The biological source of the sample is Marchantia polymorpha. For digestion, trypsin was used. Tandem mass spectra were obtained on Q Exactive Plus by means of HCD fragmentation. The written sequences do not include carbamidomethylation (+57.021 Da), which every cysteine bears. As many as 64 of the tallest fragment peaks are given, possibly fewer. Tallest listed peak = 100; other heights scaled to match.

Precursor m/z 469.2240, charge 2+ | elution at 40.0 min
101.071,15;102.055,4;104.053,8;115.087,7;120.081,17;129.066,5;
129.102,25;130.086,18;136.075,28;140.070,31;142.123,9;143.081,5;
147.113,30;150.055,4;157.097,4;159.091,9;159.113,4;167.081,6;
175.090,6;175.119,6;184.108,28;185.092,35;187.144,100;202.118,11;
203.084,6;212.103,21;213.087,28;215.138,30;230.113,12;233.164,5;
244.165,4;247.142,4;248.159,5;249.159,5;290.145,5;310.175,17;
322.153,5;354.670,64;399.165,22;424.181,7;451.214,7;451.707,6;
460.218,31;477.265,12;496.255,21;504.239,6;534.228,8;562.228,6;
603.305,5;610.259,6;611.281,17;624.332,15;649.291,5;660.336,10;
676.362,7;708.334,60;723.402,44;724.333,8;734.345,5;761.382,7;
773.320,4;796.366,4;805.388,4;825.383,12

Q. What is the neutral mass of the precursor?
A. Take the m/z, subtract 1.00728, multiply what remains by 2, and you get 936.433 Da.

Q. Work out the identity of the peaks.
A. a1 101.071; y1-H2O 129.102; y1-NH3 130.086; Imm-Y 136.075; y1 147.113; Imm-W 159.091; a2 202.118; b2-H2O 212.103; b2-NH3 213.087; b2 230.113; y2 310.175; y5^2 354.670; PDW internal 399.165; b4-H2O 424.181; precursor-H2O^2 460.218; y3 496.255; PDWY internal 562.228; b5-H2O 610.259; y4 611.281; y5 708.334; b6-H2O 773.320

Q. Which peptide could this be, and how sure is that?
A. QTPDWYK - very high

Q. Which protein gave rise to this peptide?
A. monodehydroascorbate reductase (NADH) (Mp_7g06510, A0AAF6BWS7), residues 127 to 133; the same sequence is also encoded elsewhere (other genes: 1).